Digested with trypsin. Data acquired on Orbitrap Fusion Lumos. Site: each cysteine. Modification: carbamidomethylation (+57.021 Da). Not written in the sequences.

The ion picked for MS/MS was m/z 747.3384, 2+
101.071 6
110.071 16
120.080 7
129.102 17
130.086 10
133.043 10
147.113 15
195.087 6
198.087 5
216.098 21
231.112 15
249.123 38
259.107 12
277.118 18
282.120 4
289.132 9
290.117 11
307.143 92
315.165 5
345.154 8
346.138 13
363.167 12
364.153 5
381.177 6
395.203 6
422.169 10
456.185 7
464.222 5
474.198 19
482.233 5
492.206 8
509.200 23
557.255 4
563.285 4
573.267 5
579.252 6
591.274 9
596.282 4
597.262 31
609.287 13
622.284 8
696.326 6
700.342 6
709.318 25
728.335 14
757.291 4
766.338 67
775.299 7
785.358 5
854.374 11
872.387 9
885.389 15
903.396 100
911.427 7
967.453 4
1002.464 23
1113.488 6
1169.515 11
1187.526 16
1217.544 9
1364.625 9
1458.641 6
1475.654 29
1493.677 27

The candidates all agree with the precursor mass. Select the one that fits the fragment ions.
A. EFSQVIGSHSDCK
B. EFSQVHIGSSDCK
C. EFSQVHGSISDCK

EFSQVHGSISDCK, option C. The matched b and y ions number 14 for A, 16 for B and 20 for C.

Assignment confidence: 0.99
Ions assigned: Q immonium 101.071; H immonium 110.071; F immonium 120.080; y1-H2O 129.102; y1-NH3 130.086; C(cam) immonium 133.043; y1 147.113; internal HG 195.087; internal SQ-H2O 198.087; internal SQ 216.098; a2 249.123; b2-H2O 259.107; b2 277.118; internal HGS 282.120; y2-H2O 289.132; y2-NH3 290.117; y2 307.143; internal SQV 315.165; internal FSQ-H2O 345.154; b3-H2O 346.138; internal FSQ 363.167; b3 364.153; internal HGSI 395.203; y3 422.169; b4-H2O 474.198; b4 492.206; y4 509.200; y10-NH3²⁺ 557.255; a5 563.285; b5-H2O 573.267; b5 591.274; y11²⁺ 609.287; y5 622.284; a6 700.342; y6 709.318; b6 728.335; y7 766.338; b7 785.358; b8-H2O 854.374; b8 872.387; y8-H2O 885.389; y8 903.396; b9-H2O 967.453; y9 1002.464; y10-NH3 1113.488; b11-H2O 1169.515; b11 1187.526; y11 1217.544; y12 1364.625